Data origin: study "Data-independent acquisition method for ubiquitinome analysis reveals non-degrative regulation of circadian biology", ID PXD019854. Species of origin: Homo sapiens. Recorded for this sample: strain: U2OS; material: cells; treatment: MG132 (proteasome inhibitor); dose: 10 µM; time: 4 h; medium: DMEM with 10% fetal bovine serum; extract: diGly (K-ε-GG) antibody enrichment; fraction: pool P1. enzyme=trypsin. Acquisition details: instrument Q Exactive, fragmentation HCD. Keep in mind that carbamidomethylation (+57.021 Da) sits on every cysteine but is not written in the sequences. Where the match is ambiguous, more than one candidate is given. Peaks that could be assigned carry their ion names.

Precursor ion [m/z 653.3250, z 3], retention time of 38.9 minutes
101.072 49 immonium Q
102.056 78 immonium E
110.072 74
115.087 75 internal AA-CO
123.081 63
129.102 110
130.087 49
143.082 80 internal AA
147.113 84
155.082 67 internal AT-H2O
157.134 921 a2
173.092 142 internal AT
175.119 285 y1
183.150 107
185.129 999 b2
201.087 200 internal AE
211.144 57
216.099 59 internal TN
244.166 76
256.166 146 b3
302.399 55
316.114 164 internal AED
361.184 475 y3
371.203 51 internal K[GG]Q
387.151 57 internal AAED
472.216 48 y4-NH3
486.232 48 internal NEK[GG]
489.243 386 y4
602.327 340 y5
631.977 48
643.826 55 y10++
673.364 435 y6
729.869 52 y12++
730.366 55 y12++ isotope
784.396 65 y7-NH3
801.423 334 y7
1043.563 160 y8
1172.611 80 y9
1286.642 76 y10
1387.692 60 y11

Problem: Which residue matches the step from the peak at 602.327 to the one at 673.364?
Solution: For a gap of 71.037, the match is alanine (A), with residue mass 71.037.

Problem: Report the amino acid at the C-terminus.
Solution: R (arginine).

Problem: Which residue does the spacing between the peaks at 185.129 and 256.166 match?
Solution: Peak-to-peak difference 71.037; matches alanine (A), residue mass 71.037.

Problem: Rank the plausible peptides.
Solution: LAAEDATNEK[GG]QALQGER 99%

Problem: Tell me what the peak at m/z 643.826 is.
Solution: Ion y10++ is the peak at m/z 643.826: the last 10 residues (NEKQALQGER), charge 2+.

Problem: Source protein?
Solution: Neurofilament light polypeptide (NEFL, P07196), residues 148 to 164.